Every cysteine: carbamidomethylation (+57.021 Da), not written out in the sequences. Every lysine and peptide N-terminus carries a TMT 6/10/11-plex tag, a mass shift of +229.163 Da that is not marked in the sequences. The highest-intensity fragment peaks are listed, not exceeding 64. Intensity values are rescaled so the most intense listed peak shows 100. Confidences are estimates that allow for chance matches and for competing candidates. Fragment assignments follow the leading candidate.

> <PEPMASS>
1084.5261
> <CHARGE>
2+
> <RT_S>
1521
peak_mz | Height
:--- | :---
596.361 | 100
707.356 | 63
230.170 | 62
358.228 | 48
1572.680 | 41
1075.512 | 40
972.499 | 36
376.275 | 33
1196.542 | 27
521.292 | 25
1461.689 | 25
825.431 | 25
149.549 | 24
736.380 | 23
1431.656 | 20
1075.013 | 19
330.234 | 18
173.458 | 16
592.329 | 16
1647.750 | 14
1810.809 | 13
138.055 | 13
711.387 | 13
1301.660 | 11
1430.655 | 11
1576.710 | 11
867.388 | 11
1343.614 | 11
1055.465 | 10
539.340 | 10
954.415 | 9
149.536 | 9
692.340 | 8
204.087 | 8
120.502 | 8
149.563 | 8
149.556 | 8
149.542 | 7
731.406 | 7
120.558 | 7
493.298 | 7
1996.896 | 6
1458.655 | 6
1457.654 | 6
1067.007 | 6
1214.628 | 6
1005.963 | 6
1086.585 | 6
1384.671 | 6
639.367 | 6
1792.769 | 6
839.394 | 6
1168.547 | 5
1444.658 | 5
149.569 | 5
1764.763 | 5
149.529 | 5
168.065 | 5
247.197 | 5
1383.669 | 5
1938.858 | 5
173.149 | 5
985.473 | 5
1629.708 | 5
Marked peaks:
376.28	y1 +K
539.34	y2 +Y
596.36	y3 +G
711.39	y4 +D
825.43	y5 +N
972.50	y6 +F
1214.63	y8 +EI
1301.66	y9 +S
1461.69	y10 +C
1576.71	y11 +D
1647.75	y12 +A
1810.81	y13 +Y
358.23	b1 +Q
521.29	b2 +Y
592.33	b3 +A
707.36	b4 +D
867.39	b5 +C
954.42	b6 +S
1196.54	b8 +EI
1343.61	b9 +F
1457.65	b10 +N
1572.68	b11 +D
1629.71	b12 +G
1792.77	b13 +Y
1444.66	y10-NH3
330.23	a1
493.30	a2
839.39	a5
1168.55	a8
1764.76	a13
1075.51	precursor-H2O++
230.17	tag ion
1458.66	b10 13C
Possible peptides:
#1 QYADCSEIFNDGYK, probability 99%
Intensity explained: 72%
Bond coverage: 12 of 13
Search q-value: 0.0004
Protein: Fibrinogen-like protein 1 (FGL1, Q08830)
Observed mass: 2167.038 Da

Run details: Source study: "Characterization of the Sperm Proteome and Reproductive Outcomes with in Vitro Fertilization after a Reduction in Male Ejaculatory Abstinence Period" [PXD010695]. Sample: Homo sapiens. Sample conditions: material: sperm from semen; clinical group: normal. Proteins were digested with trypsin. Fragmentation was carried out by HCD, with Orbitrap Fusion as the instrument.